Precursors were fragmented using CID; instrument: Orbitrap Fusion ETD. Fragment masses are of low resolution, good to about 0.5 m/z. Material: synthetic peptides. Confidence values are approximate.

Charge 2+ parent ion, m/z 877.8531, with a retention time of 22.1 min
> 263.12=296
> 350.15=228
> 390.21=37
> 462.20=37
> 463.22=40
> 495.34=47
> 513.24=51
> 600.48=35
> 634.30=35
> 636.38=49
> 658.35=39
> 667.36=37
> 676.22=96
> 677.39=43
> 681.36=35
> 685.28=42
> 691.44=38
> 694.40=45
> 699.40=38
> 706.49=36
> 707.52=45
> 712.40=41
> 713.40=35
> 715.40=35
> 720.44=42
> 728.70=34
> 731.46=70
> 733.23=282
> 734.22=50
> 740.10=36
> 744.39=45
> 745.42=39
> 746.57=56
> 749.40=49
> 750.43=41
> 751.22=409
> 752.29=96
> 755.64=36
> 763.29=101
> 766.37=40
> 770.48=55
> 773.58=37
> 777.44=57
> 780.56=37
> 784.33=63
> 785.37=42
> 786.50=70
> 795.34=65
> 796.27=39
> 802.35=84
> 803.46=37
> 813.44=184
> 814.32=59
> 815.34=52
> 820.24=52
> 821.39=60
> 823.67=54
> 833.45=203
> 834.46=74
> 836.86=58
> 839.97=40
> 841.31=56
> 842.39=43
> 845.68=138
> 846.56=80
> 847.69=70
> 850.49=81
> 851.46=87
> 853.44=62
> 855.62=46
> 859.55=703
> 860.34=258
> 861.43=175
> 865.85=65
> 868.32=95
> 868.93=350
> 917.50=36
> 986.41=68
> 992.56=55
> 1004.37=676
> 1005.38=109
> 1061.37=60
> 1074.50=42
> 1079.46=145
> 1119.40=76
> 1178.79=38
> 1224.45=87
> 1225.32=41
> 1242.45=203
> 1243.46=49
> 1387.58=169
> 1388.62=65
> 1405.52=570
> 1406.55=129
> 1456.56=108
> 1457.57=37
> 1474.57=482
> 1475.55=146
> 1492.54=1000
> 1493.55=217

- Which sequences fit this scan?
  EHGPNTDPSGSYYSPM(ox) (firm)

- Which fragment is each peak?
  {"263.12": "y2", "350.15": "y3", "513.24": "y4", "636.38": "b6", "676.22": "y5", "677.39": "y5 iso1", "733.23": "b7-18", "751.22": "b7", "752.29": "b7 iso1", "763.29": "y6", "802.35": "y7-18", "803.46": "y7-18 iso1", "813.44": "y15^2", "868.93": "precursor-18^2", "986.41": "y9-18", "1004.37": "y9", "1005.38": "y9 iso1", "1061.37": "b11-18", "1079.46": "b11", "1119.40": "y10", "1224.45": "b12-18", "1225.32": "b12-18 iso1", "1242.45": "b12", "1243.46": "b12 iso1", "1387.58": "b13-18", "1405.52": "b13", "1406.55": "b13 iso1", "1474.57": "b14-18", "1492.54": "b14", "1493.55": "b14 iso1"}

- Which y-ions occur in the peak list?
  y2, y3, y4, y5, y6, y9, y10 and y15.

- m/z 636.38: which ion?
  At m/z 636.38: b6, corresponding to the first 6 residues (EHGPNT), charge 1+.

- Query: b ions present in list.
  b6, b7, b11, b12, b13 and b14.